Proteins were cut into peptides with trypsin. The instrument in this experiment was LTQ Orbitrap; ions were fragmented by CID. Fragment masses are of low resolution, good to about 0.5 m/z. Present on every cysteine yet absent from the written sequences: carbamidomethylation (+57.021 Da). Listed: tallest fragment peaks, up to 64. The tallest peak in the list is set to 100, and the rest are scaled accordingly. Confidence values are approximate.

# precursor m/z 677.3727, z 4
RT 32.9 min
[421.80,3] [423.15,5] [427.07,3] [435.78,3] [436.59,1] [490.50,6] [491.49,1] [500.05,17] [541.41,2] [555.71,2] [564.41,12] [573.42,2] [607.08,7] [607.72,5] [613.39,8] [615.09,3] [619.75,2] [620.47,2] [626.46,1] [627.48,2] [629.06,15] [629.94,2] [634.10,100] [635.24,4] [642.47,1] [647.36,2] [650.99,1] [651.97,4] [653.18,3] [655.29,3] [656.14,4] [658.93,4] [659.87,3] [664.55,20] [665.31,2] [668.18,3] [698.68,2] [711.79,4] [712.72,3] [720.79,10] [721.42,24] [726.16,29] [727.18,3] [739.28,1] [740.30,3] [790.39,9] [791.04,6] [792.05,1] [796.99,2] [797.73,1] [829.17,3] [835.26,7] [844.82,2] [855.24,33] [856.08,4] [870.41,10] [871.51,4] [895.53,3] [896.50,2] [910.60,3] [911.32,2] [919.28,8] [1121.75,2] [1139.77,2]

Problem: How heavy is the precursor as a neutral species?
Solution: The m/z less the proton mass (1.00728), all multiplied by 4, is 2705.462 Da.

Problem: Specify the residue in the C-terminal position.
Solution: The residue is arginine (R).

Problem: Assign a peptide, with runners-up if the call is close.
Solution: GFERPSPVQEEAIPVALQGKDVLAR (confidence 0.99)

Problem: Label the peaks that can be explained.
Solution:
634.10,y12++
855.24,y16++
726.16,y14++
664.55,b12++
500.05,b9++
629.06,b11++
564.41,b10++
720.79,b13++
870.41,b8
790.39,y15++
919.28,y17++
871.51,b8 iso1